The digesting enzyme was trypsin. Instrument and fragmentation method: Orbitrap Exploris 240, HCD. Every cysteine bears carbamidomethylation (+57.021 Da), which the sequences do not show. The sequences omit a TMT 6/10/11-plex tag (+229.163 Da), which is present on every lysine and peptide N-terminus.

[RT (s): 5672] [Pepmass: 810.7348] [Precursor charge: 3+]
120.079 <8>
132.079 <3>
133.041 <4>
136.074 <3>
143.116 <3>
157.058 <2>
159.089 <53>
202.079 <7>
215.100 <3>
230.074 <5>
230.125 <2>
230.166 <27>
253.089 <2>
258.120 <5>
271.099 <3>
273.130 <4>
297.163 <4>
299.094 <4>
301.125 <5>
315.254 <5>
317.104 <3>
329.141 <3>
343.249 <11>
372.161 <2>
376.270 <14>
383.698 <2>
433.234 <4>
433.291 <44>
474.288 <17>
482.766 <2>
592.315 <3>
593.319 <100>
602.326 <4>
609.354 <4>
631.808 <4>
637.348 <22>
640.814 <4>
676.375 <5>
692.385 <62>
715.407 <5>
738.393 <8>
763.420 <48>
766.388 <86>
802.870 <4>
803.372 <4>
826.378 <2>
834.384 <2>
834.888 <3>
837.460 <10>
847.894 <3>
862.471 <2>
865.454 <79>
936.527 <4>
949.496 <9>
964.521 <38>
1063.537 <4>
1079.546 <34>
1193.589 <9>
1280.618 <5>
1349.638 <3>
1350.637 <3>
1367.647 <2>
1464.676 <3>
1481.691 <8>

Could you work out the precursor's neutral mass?
With 1.00728 as the proton mass, (m/z − 1.00728) × 3 = 2429.183 Da.

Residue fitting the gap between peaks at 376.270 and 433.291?
Gap: 57.021 | Match: glycine (G) | Residue mass: 57.021

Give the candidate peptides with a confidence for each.
LMYEVVDNSSNWAVCGK
ID confidence: 99%
Other contenders: none close

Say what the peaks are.
* 133.041 = imm C(cam)
* 136.074 = imm Y
* 159.089 = imm W
* 202.079 = internal NS
* 215.100 = internal VD
* 230.074 = internal DN
* 230.125 = internal WA-CO
* 230.166 = cleaved tag
* 258.120 = internal WA
* 273.130 = internal NW-CO
* 297.163 = y3^2
* 299.094 = internal DNS-H2O
* 301.125 = internal NW
* 315.254 = a1
* 317.104 = internal DNS
* 329.141 = internal VDN
* 343.249 = b1
* 372.161 = internal NWA
* 376.270 = y1
* 433.291 = y2
* 474.288 = b2
* 593.319 = y3
* 609.354 = a3
* 637.348 = b3
* 692.385 = y4
* 738.393 = a4
* 763.420 = y5
* 766.388 = b4
* 837.460 = a5
* 865.454 = b5
* 936.527 = a6
* 949.496 = y6
* 964.521 = b6
* 1063.537 = y7
* 1079.546 = b7
* 1193.589 = b8
* 1280.618 = b9
* 1349.638 = b10-H2O
* 1350.637 = b10-H2O iso1
* 1367.647 = b10
* 1464.676 = b11-NH3
* 1481.691 = b11